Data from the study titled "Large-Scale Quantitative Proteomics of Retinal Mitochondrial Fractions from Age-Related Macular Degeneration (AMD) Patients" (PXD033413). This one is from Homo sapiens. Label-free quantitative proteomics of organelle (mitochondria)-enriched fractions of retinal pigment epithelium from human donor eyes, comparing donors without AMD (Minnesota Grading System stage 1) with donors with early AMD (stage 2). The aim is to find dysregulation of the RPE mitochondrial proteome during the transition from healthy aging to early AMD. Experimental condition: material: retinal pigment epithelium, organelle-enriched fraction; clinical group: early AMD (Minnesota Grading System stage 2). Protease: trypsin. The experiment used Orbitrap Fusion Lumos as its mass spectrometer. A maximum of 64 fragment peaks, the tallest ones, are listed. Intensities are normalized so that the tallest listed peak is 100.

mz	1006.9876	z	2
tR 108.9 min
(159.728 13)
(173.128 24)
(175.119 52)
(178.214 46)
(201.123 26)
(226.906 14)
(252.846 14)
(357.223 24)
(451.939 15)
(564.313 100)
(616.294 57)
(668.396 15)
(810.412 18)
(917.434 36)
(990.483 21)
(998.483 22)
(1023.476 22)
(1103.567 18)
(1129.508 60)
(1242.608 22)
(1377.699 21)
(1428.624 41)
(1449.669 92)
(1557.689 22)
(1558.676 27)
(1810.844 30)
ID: VTRVEFEELC[Carbamidomethyl]ADLFER
P(correct): 99%
Modifications: carbamidomethylation on C10
Formula: C88H137N23O29S
Calculated mass: 2011.9673 Da
Cleavages seen: 8 of 15
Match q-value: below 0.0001
Protein's organism: Homo sapiens
Residues the ladder does not order: V1-T2, F6-E8, C10-D12, L13-E15
Peak identities:
y4	564.313
b12	1449.669
y1	175.119
y11	1428.624
b2	201.123
b3	357.223
a2	173.128
y12	1557.689
y8	1023.476
precursor-NH3²⁺	998.483
b8	990.483
b9	1103.567